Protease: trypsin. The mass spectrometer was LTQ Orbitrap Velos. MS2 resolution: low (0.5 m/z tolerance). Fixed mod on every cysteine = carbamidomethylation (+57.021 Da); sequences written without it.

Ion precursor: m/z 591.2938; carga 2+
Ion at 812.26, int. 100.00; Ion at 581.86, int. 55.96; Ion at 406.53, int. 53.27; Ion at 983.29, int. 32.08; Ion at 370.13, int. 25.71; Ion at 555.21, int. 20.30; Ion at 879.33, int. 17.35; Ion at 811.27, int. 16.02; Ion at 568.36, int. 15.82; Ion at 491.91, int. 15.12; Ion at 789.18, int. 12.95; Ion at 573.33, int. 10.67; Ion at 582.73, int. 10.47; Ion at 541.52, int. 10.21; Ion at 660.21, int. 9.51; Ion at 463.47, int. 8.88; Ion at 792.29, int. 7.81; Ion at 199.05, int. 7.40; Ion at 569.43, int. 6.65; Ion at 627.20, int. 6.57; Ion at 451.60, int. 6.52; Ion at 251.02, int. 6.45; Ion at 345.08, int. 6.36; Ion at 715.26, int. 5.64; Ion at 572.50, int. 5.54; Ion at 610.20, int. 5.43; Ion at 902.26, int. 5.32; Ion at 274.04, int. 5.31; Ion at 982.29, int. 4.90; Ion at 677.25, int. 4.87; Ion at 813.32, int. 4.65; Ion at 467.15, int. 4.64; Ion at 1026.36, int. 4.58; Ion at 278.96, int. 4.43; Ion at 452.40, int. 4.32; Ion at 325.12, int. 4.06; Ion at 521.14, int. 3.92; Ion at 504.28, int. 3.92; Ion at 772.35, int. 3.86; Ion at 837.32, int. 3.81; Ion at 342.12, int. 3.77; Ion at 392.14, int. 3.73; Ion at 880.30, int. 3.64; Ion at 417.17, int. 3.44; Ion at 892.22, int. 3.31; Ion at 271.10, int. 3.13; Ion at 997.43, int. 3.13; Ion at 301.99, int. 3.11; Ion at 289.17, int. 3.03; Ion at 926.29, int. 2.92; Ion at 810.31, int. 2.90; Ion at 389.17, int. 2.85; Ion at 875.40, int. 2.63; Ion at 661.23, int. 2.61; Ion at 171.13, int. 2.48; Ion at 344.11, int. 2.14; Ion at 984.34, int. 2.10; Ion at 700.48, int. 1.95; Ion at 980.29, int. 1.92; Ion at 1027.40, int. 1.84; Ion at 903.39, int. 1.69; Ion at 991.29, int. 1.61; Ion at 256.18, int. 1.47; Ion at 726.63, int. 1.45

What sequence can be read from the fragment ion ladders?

The 2+ precursor ion, m/z 591.2938, has neutral mass 1180.573 Da.

Start at 19.018 (water plus a proton) and follow the y series from the C-terminus:
y2 345.08: +326.06 = a mass that would fit Y + Y
y4 555.21: +210.13 = perhaps L/I + P (order unknown)
y5 715.26: +160.05 = C(+57.02)
y6 812.26: +97.00 = P
y7 926.29: +114.03 = N
y8 983.29: +57.00 = G
Step from the final y ion to the whole peptide (MH+): 198.29 = perhaps P + T, or V + V (order unknown)

b ladder as read from the N-terminus, with a proton (1.007) as the base:
b2 199.05: +198.04 = perhaps P + T, or V + V (order unknown)
b3 256.18: +57.13 = G
b4 370.13: +113.95 = N
b5 467.15: +97.02 = P
b6 627.20: +160.05 = C(+57.02)
b8 837.32: +210.12 = perhaps L/I + P (order unknown)
b9 997.43: +160.11 = C(+57.02)
From the last b ion to the whole peptide (MH+ - H2O): 166.14 = a gap of unknown composition

That gives (198.04 Da)GNPC(210.12 Da)C(166.14 Da); these steps do not settle the rest.

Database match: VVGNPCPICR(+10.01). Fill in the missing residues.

VV accounts for the 198.04 gap (calc. 198.137).
PI accounts for the 210.12 gap (calc. 210.137).
R(+10.01) accounts for the 166.14 gap (calc. 166.109).
Its calculated mass is 1180.572 Da, and the precursor gives 1180.573.

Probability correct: 99%
Explained peaks:
mz,ion
812.26,y6+
581.86,prec-H2O++
406.53,y6++
983.29,y8+
370.13,b4+
555.21,y4+
541.52,y9++
463.47,y7++
199.05,b2+
627.20,b6+
345.08,y2+
715.26,y5+
610.20,b6-NH3+
813.32,y6+ isotope
467.15,b5+
837.32,b8+
342.12,a4+
997.43,b9+
926.29,y7+
171.13,a2+
984.34,y8+ isotope
256.18,b3+